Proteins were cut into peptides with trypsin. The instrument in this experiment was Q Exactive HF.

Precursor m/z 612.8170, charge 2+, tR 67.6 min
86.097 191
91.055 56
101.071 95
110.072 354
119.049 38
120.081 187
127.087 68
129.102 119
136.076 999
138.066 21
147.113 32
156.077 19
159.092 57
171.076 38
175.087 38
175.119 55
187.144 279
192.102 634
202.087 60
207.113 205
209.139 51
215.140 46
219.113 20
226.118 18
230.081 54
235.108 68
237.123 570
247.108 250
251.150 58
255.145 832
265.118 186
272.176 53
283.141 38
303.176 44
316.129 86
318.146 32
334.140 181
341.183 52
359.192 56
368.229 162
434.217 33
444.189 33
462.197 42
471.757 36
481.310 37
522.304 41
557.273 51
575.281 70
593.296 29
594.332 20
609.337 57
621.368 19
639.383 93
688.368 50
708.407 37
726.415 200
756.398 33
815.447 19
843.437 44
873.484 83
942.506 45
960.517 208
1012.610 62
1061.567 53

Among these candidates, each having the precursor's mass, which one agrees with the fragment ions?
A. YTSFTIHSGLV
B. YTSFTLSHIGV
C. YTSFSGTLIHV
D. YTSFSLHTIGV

C, namely YTSFSGTLIHV. Matched b and y ions by option: 5 for A, 5 for B, 9 for C and 6 for D.

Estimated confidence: near certain
Peak annotations:
m/z 255.15: y2
m/z 368.23: y3
m/z 481.31: y4
m/z 639.38: y6
m/z 726.42: y7
m/z 873.48: y8
m/z 960.52: y9
m/z 1061.57: y10
m/z 265.12: b2
m/z 621.37: y6-H2O
m/z 708.41: y7-H2O
m/z 942.51: y9-H2O
m/z 471.76: y9-H2O++
m/z 247.11: b2-H2O
m/z 334.14: b3-H2O
m/z 237.12: a2
m/z 187.14: internal TL-CO
m/z 207.11: internal SF-CO
m/z 215.14: internal TL
m/z 235.11: internal SF
m/z 251.15: internal IH
m/z 359.19: internal SGTL
m/z 86.10: Imm-L/I
m/z 110.07: Imm-H
m/z 120.08: Imm-F
m/z 136.08: Imm-Y